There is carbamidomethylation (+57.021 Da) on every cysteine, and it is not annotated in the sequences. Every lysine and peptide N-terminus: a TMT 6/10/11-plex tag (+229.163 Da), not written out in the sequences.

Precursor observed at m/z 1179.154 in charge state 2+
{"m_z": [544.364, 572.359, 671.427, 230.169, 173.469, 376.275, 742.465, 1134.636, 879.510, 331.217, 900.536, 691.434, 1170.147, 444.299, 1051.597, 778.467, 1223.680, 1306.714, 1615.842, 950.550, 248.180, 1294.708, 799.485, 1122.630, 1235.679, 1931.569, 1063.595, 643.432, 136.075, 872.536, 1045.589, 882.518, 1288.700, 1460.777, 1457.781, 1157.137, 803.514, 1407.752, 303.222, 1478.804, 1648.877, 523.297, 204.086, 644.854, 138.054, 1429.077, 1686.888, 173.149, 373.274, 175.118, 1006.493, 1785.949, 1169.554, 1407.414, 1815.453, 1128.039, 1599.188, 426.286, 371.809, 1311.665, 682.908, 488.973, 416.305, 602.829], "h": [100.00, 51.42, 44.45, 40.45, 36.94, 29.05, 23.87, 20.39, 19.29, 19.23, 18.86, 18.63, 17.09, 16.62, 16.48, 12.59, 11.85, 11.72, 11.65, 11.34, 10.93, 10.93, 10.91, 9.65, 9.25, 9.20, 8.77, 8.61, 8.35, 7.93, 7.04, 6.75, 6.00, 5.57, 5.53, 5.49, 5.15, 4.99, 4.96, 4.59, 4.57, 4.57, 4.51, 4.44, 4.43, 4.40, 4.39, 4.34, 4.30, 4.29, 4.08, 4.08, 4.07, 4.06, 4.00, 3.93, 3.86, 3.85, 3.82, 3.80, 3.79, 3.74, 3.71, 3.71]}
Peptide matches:
1. TLQVAGTYATATATSFPAK: almost certain
PTMs: only the fixed ones
Formula: C101[13C]8H175N23[15N]2O32
Intensity explained: 81%
Backbone bonds with an ion: 17 of 18
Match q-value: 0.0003
Protein match: Glucoamylase (CTHT_0002240, G0RZA2)
Position in protein: 523-541
Taxon: Chaetomium thermophilum
Observed mass: 2356.293 Da
Residues whose order the peaks leave open: P17-A18
Peak identities:
136.075  imm Y
230.169  cleaved tag
303.222  a1
331.217  b1
376.275  y1
416.305  a2
426.286  b2-H2O
444.299  b2
544.364  y3
572.359  b3
643.432  a4
671.427  b4
691.434  y4
742.465  b5
778.467  y5
799.485  b6
872.536  a7
879.510  y6
882.518  b7-H2O
900.536  b7
950.550  y7
1045.589  b8-H2O
1051.597  y8
1063.595  b8
1122.630  y9
1134.636  b9
1170.147  precursor-H2O^2+
1223.680  y10
1235.679  b10
1288.700  b11-H2O
1294.708  y11
1306.714  b11
1407.752  b12
1457.781  y12
1460.777  b13-H2O
1478.804  b13
1615.842  y14
1648.877  b15-H2O
1686.888  y15
1785.949  y16

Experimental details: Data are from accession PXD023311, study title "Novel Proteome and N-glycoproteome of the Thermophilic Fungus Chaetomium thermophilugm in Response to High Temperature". Sample species: Thermochaetoides thermophila. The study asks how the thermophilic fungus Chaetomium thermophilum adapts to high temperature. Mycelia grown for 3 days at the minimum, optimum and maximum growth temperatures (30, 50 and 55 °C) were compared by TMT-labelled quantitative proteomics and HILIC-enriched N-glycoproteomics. Sample conditions: strain: CGMCC 3.17990; material: mycelium; medium: CCM medium; time: 3 days growth; temperature: 30, 50 and 55 °C mixed in one TMT set; fraction: 8. Peptides were generated by digestion with trypsin. Acquired on Q Exactive Plus with HCD.